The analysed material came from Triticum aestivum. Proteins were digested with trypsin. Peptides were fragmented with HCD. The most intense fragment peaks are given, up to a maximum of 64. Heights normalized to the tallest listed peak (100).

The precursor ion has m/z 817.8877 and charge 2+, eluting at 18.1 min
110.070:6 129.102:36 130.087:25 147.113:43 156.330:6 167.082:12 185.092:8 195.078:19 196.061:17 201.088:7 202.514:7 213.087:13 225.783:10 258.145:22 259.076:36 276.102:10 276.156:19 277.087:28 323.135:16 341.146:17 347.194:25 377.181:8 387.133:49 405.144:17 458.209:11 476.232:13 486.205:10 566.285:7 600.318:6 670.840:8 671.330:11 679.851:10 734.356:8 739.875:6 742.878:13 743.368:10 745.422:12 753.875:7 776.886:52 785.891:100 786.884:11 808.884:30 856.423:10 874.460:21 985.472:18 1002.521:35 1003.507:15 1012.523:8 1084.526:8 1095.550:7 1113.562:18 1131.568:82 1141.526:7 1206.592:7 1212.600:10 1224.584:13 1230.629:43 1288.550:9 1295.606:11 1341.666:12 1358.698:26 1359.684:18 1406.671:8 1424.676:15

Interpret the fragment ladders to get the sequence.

The neutral mass calculated from the precursor m/z 817.8877 and charge 2+ is 1633.761 Da.

The y-ion series, read from the C-terminus, with a start of 19.018 (water plus a proton):
y1 147.113: +128.095 = K
y2 276.156: +129.043 = E
y3 347.194: +71.038 = A
y4 476.232: +129.038 = E
y6 745.422: +269.190 = a mass that would fit L/I + R
y7 874.460: +129.038 = E
y8 1002.521: +128.061 = Q
y9 1131.568: +129.047 = E
y10 1230.629: +99.061 = V
y11 1358.698: +128.069 = Q
Final y -> MH+: 276.07 = a mass that would fit E + M(+15.99)

b ladder (N-terminus first), start = proton (1.007):
b2 277.087: +276.080 = a mass that would fit E + M(+15.99)
b3 405.144: +128.057 = Q

So far the sequence reads <276.080>QVEQE<269.190>EAEK, with masses in place of the unread parts.

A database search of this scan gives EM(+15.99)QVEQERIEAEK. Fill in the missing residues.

276.080: EM(+15.99), 276.078 by calculation
269.190: RI, 269.185 by calculation
Calculated mass 1633.762 Da; observed 1633.761 Da.

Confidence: secure
Matched peaks:
129.102 y1-H2O
130.087 y1-NH3
147.113 y1
201.088 internal-EA
213.087 b2-CH4SO
258.145 y2-H2O
259.076 b2-H2O
276.102 internal-M(+15.99)Q
276.156 y2
277.087 b2
341.146 b3-CH4SO
347.194 y3
387.133 b3-H2O
405.144 b3
476.232 y4
486.205 b4-H2O
566.285 y9++
670.840 y11-H2O++
671.330 y11-NH3++
679.851 y11++
745.422 y6
785.891 parent-CH4SO++
808.884 parent-H2O++
874.460 y7
1002.521 y8
1095.550 b9-CH4SO
1113.562 y9-H2O
1131.568 y9
1141.526 b9-H2O
1224.584 b10-CH4SO
1230.629 y10
1341.666 y11-NH3
1358.698 y11
1424.676 b12-CH4SO